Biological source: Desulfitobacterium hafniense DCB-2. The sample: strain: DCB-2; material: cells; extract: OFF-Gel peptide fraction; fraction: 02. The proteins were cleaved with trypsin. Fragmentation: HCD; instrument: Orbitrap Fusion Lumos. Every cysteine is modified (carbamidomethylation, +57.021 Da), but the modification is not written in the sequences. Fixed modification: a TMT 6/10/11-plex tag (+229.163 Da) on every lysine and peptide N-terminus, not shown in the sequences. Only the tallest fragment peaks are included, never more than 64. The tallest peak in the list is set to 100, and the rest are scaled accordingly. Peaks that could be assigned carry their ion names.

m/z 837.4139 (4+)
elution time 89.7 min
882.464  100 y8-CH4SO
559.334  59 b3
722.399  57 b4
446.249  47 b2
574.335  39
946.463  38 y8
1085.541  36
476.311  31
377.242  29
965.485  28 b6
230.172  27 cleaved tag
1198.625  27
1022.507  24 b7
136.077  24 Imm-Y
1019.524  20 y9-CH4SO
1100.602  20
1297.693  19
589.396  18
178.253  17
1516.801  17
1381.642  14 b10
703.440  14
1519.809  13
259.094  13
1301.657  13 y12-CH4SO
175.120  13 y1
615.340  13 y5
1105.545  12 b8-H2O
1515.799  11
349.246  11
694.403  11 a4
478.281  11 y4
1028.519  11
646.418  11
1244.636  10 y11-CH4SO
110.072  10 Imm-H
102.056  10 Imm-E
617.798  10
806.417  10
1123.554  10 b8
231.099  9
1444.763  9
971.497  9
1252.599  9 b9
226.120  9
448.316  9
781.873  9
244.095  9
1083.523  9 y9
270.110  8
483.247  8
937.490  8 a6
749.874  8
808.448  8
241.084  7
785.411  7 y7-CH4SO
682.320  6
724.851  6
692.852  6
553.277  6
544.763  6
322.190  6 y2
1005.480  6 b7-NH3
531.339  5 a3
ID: TDLYNEGTEELLLNM[+15.9949]GPQHPSM[+15.9949]HGVFR [secure]
Precursor mass error: +9.1 ppm
Share of listed intensity explained: 55%
Protein match: NADH-quinone oxidoreductase subunit D (nuoD, B8FRK4)
Location: 2-28
Residues whose order the peaks leave open: T1-D2, N5-E6, L11-Q18, P20-M22, G24-V25